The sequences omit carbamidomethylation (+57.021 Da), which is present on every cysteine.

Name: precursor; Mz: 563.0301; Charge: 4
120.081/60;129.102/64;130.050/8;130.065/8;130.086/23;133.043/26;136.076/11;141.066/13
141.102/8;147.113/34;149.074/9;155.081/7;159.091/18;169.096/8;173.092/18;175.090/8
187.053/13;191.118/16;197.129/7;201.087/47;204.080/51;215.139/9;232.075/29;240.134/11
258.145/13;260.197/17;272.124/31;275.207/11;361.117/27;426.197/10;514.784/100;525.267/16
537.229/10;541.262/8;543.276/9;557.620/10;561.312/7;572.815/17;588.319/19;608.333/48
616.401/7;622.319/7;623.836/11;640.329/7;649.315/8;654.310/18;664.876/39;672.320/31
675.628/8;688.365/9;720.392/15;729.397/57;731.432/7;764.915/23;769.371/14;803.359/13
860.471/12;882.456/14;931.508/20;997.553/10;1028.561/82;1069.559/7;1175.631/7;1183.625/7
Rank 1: EKADVEMAEAFPAEDKVELK [0.99]
Calculated mass: 2248.0933 Da
Precursor error: -0.9 ppm
Explained intensity: 55%
Cleavages seen: 13 of 19
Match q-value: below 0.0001
Source protein: Uncharacterized protein LOC113501910 isoform X1 (LOC113501910, A0A7E5WED3)
Neutral mass: 2248.091 Da
Residues the ladder does not order: E1-K2, A3-V5, A8-E9, K16-E18
Assigned peaks:
120.081/60 Imm-F;129.102/64 y(1)-H2O;130.050/8 none;130.065/8 none;130.086/23 y(1)-NH3;133.043/26 none;136.076/11 none;141.066/13 none
141.102/8 internal PA-CO;147.113/34 y(1);149.074/9 none;155.081/7 none;159.091/18 none;169.096/8 internal PA;173.092/18 internal AE-CO;175.090/8 none
187.053/13 none;191.118/16 none;197.129/7 none;201.087/47 internal AE;204.080/51 none;215.139/9 none;232.075/29 none;240.134/11 b(2)-H2O
258.145/13 b(2);260.197/17 y(2);272.124/31 internal AEA;275.207/11 none;361.117/27 none;426.197/10 b(4)-H2O;514.784/100 y(9)++;525.267/16 b(5)-H2O
537.229/10 none;541.262/8 internal PAEDK;543.276/9 b(5);557.620/10 none;561.312/7 none;572.815/17 none;588.319/19 y(10)++;608.333/48 none
616.401/7 y(5);622.319/7 none;623.836/11 y(11)++;640.329/7 internal PAEDKV;649.315/8 none;654.310/18 b(6)-H2O;664.876/39 none;672.320/31 b(6)
675.628/8 none;688.365/9 none;720.392/15 none;729.397/57 none;731.432/7 y(6);764.915/23 none;769.371/14 none;803.359/13 b(7)
860.471/12 y(7);882.456/14 none;931.508/20 y(8);997.553/10 none;1028.561/82 y(9);1069.559/7 none;1175.631/7 y(10);1183.625/7 none

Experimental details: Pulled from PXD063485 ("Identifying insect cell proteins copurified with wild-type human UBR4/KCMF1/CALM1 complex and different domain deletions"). The material is from Trichoplusia ni. Complexes overexpressed in High Five cells, purified by HisTrap and size-exclusion chromatography; in-solution urea denaturation, DTT/IAA, digestion with trypsin, LysC or AspN (semi-specific N-terminal search); Orbitrap Exploris 480. Sample details: strain: High Five cells; material: purified recombinant human UBR4/KCMF1/CALM1 complex with copurified insect proteins; extract: HisTrap affinity and size-exclusion purification. Enzyme: trypsin. Spectra were acquired by HCD fragmentation; the instrument was Orbitrap Exploris 480.